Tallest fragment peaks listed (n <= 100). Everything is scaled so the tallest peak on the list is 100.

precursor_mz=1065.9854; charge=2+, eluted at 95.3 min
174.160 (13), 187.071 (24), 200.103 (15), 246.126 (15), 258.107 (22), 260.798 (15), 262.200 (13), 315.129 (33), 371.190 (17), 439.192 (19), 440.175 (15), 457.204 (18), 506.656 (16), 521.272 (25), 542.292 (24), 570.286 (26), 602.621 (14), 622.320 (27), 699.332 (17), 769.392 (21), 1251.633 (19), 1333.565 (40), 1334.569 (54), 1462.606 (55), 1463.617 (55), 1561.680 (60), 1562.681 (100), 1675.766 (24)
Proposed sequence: AAGEQIVEGDNDYFTC(cam)ITK
Est. probability: 0.90
Formula: C91H139N23O34S
Theoretical neutral mass: 2129.9575 Da
Precursor error: -0.6 ppm
Matched intensity: 82%
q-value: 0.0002
Precursor neutral mass: 2129.956 Da
Order not shown by the fragments: A1-G3, E4-Q5, G9-Y13, C16-K19
Matched peaks: 187.071 is internal-GE, 200.103 is b3, 258.107 is internal-EQ, 315.129 is internal-GEQ, 371.190 is internal-EQI, 439.192 is b5-H2O, 440.175 is b5-NH3, 457.204 is b5, 521.272 is y4, 542.292 is a6, 570.286 is b6, 622.320 is y5, 769.392 is y6, 1333.565 is y11, 1334.569 is y11 13C, 1462.606 is y12, 1463.617 is y12 13C, 1561.680 is y13, 1562.681 is y13 13C

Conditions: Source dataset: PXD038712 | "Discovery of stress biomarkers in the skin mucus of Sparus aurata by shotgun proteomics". The sample was prepared from Sparus aurata. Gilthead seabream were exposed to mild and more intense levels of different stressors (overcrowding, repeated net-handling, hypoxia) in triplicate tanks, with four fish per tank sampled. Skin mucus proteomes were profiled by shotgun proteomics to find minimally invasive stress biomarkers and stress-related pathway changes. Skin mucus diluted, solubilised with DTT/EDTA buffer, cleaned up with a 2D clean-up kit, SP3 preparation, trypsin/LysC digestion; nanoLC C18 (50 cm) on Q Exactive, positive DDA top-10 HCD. Recorded for this sample: material: skin mucus; treatment: hypoxia. Digestion enzyme: trypsin. Instrument: Q Exactive.